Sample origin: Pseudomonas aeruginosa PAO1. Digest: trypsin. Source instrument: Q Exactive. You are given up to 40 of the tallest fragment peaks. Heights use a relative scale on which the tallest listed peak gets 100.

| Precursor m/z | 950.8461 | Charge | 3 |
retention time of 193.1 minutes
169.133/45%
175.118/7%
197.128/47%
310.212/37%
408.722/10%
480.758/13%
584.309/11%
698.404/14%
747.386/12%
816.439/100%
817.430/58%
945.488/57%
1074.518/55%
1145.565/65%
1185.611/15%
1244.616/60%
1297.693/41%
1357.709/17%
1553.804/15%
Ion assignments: 175.118 [y1 +R]; 816.439 [y7]; 408.722 [y7²⁺]; 945.488 [y8 +E]; 1074.518 [y9 +E]; 1145.565 [y10 +A]; 1244.616 [y11 +V]; 1357.709 [y12 +I]; 698.404 [b6]; 1297.693 [b12]; 169.133 [internal PV-CO]; 197.128 [internal PV]; 310.212 [internal LPV]
Sequences that fit:
#1 DLDKLLAQETGLPVIVAEEPLTC(cam)VAR (0.90)
Formula: C125H212N32O41S
Theoretical neutral mass: 2849.5208 Da
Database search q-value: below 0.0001
From protein: Cell shape-determining protein MreB (mreB, Q9HVU0)